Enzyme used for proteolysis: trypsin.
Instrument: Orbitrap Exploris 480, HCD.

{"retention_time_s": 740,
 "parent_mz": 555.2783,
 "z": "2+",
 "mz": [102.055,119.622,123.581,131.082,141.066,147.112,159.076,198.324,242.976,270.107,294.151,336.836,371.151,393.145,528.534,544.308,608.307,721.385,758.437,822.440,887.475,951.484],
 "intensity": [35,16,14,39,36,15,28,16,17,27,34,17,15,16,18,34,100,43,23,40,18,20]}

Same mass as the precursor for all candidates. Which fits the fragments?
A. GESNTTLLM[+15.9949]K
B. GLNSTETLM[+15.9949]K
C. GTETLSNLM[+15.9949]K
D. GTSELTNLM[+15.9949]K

C, which is GTETLSNLM[+15.9949]K. Number of matched b and y ions: 2 for A, 2 for B, 7 for C and 4 for D.

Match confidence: 0.99
Explained peaks:
y5	608.307
y6	721.385
y7	822.440
a2	131.082
b2-H2O	141.066
immonium E	102.055
y5-CH4SO	544.308
y2	294.151
b2	159.076
b3-H2O	270.107
y7-CH4SO	758.437
y8	951.484
b4-H2O	371.151
y1	147.112